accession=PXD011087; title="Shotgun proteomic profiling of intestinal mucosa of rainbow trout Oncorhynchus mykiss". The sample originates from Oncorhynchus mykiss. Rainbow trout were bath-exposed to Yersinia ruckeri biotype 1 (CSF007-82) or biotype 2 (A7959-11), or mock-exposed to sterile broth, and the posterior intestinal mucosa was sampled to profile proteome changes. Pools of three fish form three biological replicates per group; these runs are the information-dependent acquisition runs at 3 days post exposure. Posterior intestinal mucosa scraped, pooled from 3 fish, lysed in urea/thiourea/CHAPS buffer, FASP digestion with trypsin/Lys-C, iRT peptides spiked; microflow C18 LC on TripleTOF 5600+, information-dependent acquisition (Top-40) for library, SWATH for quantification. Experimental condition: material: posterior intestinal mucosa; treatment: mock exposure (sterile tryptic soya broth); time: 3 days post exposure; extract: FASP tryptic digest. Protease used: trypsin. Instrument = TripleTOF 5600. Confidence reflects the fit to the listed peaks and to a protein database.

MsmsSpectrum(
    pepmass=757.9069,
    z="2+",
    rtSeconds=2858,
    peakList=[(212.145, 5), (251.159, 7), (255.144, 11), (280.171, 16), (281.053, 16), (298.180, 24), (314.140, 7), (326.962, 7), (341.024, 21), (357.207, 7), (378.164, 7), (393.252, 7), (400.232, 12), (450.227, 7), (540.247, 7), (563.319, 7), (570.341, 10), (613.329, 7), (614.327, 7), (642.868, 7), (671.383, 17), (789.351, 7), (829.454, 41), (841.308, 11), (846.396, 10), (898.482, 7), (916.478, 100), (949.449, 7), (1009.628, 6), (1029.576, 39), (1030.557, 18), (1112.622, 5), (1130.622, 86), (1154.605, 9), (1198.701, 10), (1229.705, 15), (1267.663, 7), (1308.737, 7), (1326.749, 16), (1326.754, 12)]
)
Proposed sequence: STPVTLSASTGLGAPR
Match confidence: 0.90
PTMs: none
Formula: C64H111N19O23
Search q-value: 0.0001
Taxon: Oncorhynchus mykiss
Residues the ladder does not order: S1-T2, A8-S9, G11-L12, G13-R16
Fragment annotation: 400.232 is y4; 570.341 is y6; 671.383 is y7; 829.454 is y9; 916.478 is y10; 1029.576 is y11; 1130.622 is y12; 1229.705 is y13; 1326.749 is y14; 255.144 is y2-NH3; 898.482 is y10-H2O; 450.227 is y10-NH3(2+); 1112.622 is y12-H2O; 1308.737 is y14-H2O; 1154.605 is b13-H2O; 298.180 is int(TPV)